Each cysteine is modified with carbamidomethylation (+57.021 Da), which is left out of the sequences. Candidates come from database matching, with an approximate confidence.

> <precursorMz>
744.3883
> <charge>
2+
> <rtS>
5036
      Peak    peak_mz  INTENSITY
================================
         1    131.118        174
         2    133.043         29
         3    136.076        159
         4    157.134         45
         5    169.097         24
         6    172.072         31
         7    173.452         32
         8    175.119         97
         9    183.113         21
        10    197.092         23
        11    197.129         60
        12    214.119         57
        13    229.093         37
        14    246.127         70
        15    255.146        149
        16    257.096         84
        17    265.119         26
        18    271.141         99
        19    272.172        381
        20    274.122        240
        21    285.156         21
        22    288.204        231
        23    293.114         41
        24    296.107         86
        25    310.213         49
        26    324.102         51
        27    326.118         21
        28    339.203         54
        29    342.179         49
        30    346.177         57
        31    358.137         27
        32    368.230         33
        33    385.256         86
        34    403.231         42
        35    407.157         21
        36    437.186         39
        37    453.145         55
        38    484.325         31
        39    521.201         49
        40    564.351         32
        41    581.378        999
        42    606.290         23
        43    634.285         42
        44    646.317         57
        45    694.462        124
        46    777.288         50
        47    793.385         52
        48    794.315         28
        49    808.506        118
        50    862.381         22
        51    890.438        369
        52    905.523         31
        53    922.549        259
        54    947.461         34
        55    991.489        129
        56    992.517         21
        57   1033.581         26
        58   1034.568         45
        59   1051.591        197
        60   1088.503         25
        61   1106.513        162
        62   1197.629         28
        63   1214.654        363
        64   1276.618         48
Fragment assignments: 175.119 -> y1 +R, 272.172 -> y2 +P, 385.256 -> y3 +I, 484.325 -> y4 +V, 581.378 -> y5 +P, 694.462 -> y6 +I, 808.506 -> y7 +N, 922.549 -> y8 +N, 1051.591 -> y9 +E, 1214.654 -> y10 +Y, 274.122 -> b2 +LC, 437.186 -> b3 +Y, 794.315 -> b6 +ENN, 255.146 -> y2-NH3, 368.230 -> y3-NH3, 564.351 -> y5-NH3, 905.523 -> y8-NH3, 1033.581 -> y9-H2O, 1034.568 -> y9-NH3, 1197.629 -> y10-NH3, 777.288 -> b6-NH3, 246.127 -> a2, 197.129 -> PV internal, 229.093 -> NN internal, 265.119 -> YE-CO internal, 293.114 -> YE internal, 296.107 -> CY-CO internal, 310.213 -> IPV internal, 324.102 -> CY internal, 342.179 -> NNI internal, 358.137 -> ENN internal, 407.157 -> YEN internal, 453.145 -> CYE internal, 521.201 -> YENN internal, 133.043 -> imm(C(cam)), 136.076 -> imm(Y)
First choice: LCYENNIPVIPR, probability 99%
Modifications: only the fixed ones
Formula: C66H106N18O19S
Monoisotopic mass: 1486.7602 Da
Mass error: +1.2 ppm
Intensity explained: 68%
Cleavages seen: 10 of 11
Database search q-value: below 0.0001
Taxon: Fusobacterium nucleatum
Neutral mass: 1486.762 Da
Looks chimeric with: VNGLDTPFGADDIR (2+, m/z 745.37): 214.119 -> b2, 271.141 -> b3, 288.204 -> y2, 403.231 -> y3, 646.317 -> y6, 793.385 -> y7, 890.438 -> y8, 991.489 -> y9, 1106.513 -> y10, 1276.618 -> y12

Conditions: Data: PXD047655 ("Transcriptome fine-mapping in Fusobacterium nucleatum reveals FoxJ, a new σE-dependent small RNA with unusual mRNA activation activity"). Taxon: Fusobacterium nucleatum subsp. nucleatum ATCC 23726. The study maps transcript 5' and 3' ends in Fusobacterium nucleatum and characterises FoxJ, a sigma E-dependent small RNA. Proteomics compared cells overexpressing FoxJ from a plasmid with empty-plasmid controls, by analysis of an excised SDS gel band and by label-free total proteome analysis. Gel band excision with in-gel trypsin digestion, or reduction/alkylation, acetone precipitation, Lys-C/trypsin digestion of total protein; nanoLC-MS/MS on Orbitrap Fusion ETD with EASY-nLC 1000; MaxQuant label-free quantification. Recorded for this sample: strain: ATCC 23726; material: cells; genome: NZ_CP028109.1. For digestion, trypsin was used. MS2 spectra: HCD, acquired on Orbitrap Fusion.